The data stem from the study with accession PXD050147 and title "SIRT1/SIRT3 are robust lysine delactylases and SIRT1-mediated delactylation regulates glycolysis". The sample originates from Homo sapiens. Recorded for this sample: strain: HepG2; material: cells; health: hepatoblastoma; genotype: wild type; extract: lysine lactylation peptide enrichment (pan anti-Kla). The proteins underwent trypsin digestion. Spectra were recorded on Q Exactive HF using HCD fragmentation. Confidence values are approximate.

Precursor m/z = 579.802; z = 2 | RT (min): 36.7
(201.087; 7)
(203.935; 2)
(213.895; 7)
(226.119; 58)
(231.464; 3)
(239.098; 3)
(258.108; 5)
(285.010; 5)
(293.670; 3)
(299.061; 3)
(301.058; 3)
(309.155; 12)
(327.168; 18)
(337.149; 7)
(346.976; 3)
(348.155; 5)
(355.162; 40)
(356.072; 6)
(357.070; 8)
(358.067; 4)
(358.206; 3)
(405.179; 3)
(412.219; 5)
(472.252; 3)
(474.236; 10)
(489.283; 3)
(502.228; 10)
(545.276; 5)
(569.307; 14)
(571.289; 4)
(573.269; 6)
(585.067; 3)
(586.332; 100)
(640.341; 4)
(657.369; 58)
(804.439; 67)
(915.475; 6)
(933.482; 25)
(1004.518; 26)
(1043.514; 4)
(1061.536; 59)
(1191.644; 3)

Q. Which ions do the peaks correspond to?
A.
489.283	y3 +NK[Lactyl]R
586.332	y4 +P
657.369	y5 +A
804.439	y6 +F
933.482	y7 +E
1004.518	y8 +A
1061.536	y9 +G
226.119	b3 +PGA
355.162	b4 +E
502.228	b5 +F
573.269	b6 +A
358.206	y2-NH3
472.252	y3-NH3
569.307	y4-NH3
640.341	y5-NH3
915.475	y7-H2O
337.149	b4-H2O
327.168	a4
474.236	a5
545.276	a6
571.289	parent-NH3 2+
201.087	int. AE
258.108	int. GAE
348.155	int. AEF
405.179	int. GAEF
412.219	int. PNK[Lactyl]

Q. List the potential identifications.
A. PGAEFAPNK[Lactyl]R
Conf.: 90%

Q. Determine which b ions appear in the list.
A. b3, b4, b5 and b6.

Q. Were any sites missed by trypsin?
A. Missed cleavages: none.

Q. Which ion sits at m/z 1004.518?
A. m/z 1004.518 is identified as y8, representing the last 8 residues (AEFAPNKR), charge 1+.